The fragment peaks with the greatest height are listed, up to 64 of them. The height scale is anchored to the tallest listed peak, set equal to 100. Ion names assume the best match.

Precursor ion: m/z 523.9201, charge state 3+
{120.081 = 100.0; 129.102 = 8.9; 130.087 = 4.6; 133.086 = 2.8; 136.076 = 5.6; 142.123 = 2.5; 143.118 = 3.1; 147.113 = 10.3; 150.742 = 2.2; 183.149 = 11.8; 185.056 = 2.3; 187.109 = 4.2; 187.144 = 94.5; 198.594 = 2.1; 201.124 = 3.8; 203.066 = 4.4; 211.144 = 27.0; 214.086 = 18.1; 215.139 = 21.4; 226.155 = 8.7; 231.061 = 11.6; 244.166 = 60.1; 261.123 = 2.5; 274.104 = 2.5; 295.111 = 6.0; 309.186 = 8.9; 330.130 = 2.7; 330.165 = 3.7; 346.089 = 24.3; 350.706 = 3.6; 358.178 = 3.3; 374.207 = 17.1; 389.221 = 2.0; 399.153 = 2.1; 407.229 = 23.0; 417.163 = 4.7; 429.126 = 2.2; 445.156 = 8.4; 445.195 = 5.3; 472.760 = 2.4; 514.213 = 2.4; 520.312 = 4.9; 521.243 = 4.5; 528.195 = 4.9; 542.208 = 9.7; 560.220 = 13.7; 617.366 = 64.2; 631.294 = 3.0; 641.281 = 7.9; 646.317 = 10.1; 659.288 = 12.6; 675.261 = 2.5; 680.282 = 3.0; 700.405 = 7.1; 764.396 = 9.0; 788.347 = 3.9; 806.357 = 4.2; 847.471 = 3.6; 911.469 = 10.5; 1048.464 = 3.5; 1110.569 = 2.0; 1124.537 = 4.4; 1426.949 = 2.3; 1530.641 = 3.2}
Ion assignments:
| m/z | ion |
|---|---|
| 147.113 | y1+ +K |
| 244.166 | y2+ +P |
| 407.229 | y3+ +Y |
| 520.312 | y4+ +L |
| 617.366 | y5+ +P |
| 309.186 | y5++ |
| 764.396 | y6+ +M[Oxidation] |
| 911.469 | y7+ +F |
| 215.139 | b2+ +TL |
| 330.165 | b3+ +D |
| 445.195 | b4+ +D |
| 560.220 | b5+ +D |
| 659.288 | b6+ +V |
| 806.357 | b7+ +F |
| 129.102 | y1-H2O+ |
| 130.087 | y1-NH3+ |
| 226.155 | y2-H2O+ |
| 389.221 | y3-H2O+ |
| 700.405 | y6-CH4SO+ |
| 847.471 | y7-CH4SO+ |
| 542.208 | b5-H2O+ |
| 641.281 | b6-H2O+ |
| 788.347 | b7-H2O+ |
| 187.144 | a2+ |
| 631.294 | a6+ |
| 183.149 | internal-PL-CO |
| 203.066 | internal-DD-CO |
| 211.144 | internal-PL |
| 231.061 | internal-DD |
| 261.123 | internal-YP |
| 295.111 | internal-FM[Oxidation] |
| 330.130 | internal-DDV |
| 346.089 | internal-DDD |
| 358.178 | internal-M[Oxidation]PL |
| 374.207 | internal-PLY |
| 445.156 | internal-DDDV |
| 521.243 | internal-M[Oxidation]PLY |
| 120.081 | immonium F |
| 136.076 | immonium Y |
First choice: TLDDDVFM[Oxidation]PLYPK (high)
Modifications: oxidation on M8 | Calculated mass: 1568.7432 Da | Error: -3.0 ppm | Explained intensity: 87% | Bond coverage: 11 of 12 | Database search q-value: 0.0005 | From protein: PAX3- and PAX7-binding protein 1 (PAXBP1, Q9Y5B6) | Location: 743-755 | Neutral mass: 1568.738 Da

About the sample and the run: The sample is from Homo sapiens. Coomassie-stained gel slices destained, reduced (DTT), alkylated (iodoacetamide), trypsin-digested overnight; peptides on Acclaim PepMap C18 nano-column, EASY-nLC 1200, Orbitrap Exploris 480 with FAIMS (CV -45 V), DDA, HCD NCE 29%. Sample conditions: strain: HEK293T; material: cells; extract: in-gel tryptic digest of gel slices. Proteolysis was carried out with trypsin. MS/MS fragmentation: HCD.